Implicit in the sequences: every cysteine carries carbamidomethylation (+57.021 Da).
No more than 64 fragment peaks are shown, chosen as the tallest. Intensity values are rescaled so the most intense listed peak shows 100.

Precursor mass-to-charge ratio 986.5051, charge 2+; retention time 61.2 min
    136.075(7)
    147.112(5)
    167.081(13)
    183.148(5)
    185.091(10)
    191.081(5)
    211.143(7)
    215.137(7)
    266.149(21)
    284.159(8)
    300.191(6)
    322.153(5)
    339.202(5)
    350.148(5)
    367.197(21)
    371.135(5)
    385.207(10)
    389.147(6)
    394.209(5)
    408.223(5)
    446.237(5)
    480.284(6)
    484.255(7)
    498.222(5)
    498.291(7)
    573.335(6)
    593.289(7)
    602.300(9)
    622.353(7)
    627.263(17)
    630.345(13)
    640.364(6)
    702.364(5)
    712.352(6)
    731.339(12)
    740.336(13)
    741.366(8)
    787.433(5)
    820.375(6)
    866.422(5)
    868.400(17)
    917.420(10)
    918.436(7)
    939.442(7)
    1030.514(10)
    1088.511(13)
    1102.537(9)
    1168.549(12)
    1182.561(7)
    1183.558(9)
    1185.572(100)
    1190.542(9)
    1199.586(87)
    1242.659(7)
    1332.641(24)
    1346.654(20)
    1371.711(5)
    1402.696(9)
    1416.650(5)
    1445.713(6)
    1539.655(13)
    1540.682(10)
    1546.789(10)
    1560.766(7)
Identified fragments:
147.112  y1
573.335  y5
918.436  y8
1102.537  y10
1199.586  y11
1346.654  y12
1560.766  y14
1182.561  y11-NH3
394.209  b4-H2O
627.263  internal-PPSSEE
1183.558  y11-NH3 isotope
What it could be: {"NPTVTLFPPSSEELQANK": "highly likely"}
Mods: none
Chemical formula: C87H138N22O30
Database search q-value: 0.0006
Measured neutral mass: 1970.996 Da
Stretches of unproven order: N1-V4, T5-L6, P9-S10, S11-E13, L14-N17

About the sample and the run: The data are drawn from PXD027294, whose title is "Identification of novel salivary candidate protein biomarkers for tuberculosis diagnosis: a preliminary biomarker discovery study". In terms of species, the sample is from Homo sapiens. Experimental condition: material: saliva. Protease for the digest: trypsin. The spectra come from Q Exactive, and fragmentation was by HCD.